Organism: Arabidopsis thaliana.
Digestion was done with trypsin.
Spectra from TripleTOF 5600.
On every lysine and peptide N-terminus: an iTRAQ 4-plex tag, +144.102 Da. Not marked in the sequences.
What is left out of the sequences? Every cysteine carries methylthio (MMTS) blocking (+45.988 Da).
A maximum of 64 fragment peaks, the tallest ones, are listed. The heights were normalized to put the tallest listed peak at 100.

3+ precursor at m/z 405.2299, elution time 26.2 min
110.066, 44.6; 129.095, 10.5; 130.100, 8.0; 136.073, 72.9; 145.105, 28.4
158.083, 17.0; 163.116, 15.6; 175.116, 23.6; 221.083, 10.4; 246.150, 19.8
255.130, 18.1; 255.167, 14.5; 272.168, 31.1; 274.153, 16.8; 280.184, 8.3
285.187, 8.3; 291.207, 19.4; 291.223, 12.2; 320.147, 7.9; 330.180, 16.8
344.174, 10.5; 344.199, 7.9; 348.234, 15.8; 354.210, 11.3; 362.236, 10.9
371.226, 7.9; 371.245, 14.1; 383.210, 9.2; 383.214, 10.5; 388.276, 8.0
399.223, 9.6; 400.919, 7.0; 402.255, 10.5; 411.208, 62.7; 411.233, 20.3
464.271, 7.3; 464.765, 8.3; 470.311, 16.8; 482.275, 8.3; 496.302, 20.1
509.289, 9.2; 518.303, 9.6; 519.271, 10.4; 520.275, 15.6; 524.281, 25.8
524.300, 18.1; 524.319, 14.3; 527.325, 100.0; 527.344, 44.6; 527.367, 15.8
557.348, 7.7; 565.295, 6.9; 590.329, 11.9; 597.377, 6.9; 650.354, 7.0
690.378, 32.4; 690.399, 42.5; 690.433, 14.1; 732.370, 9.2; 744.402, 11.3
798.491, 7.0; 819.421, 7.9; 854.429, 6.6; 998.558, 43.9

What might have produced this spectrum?
- EHLYGVVPR (0.99)

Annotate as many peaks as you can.
mz,ion
136.073,imm. Y
175.116,y1
272.168,y2
274.153,b1
354.210,y3-NH3
371.245,y3
383.214,a2
399.223,precursor-H2O^3
411.208,b2
470.311,y4
496.302,a3
524.300,b3
527.325,y5
690.399,y6

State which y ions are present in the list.
y1, y2, y3, y4, y5 and y6.